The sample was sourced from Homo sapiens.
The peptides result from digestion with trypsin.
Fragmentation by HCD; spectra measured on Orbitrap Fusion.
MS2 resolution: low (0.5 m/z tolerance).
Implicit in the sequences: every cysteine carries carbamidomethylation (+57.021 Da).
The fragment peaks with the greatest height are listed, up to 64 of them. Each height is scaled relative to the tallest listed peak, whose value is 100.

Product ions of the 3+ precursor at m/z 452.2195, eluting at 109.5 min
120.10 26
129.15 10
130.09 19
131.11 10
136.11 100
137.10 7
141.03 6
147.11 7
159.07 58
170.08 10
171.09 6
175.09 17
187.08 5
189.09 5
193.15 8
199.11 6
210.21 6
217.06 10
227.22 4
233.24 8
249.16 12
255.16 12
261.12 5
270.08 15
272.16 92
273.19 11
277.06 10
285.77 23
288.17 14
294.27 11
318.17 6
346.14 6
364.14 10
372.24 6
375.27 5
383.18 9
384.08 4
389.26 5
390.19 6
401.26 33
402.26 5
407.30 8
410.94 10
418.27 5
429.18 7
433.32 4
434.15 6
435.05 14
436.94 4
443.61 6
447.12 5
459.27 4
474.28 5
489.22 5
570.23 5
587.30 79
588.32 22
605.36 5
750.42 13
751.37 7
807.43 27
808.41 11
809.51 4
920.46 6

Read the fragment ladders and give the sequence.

Precursor: m/z 452.2195; charge: 3+; neutral mass: 1353.637 Da.

Starting from water plus a proton (19.018), the y series reads from the C-terminus:
y1 175.09: +156.07 = R
y2 272.16: +97.07 = P
y3 401.26: +129.10 = E
y4 587.30: +186.04 = W
y5 750.42: +163.12 = Y
y6 807.43: +57.01 = G
y7 920.46: +113.03 = L/I
MH+ - last y ion: 434.18 = a gap that this step does not resolve

From a start of one proton (1.007), the b ions read from the N-terminal end:
b(n) 288.17: +287.16 = a gap that fits M + R, or T + W (order open)
b(n) 435.05: +146.88 = F
b(n) 605.36: +170.31 = a gap that fits A + V, or G + L/I (order open)

These singly charged ions give only part of the sequence: [287.16 Da]FLGYWEPR. I and L are not distinguished.

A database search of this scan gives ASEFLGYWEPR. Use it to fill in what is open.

- ASE: calculated 287.112, observed 287.16
Its calculated mass is 1353.635 Da, and the precursor gives 1353.637.

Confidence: 0.99
Fragment ions:
175.09	y1 +R
272.16	y2 +P
401.26	y3 +E
587.30	y4 +W
750.42	y5 +Y
807.43	y6 +G
920.46	y7 +L
288.17	b3 +ASE
435.05	b4 +F
605.36	b6 +LG
255.16	y2-NH3
383.18	y3-H2O
570.23	y4-NH3
141.03	b2-H2O
270.08	b3-H2O
294.27	y4++ or b6-H2O++
120.10	F immonium
136.11	Y immonium
402.26	y3 isotope
588.32	y4 isotope
751.37	y5 isotope
808.41	y6 isotope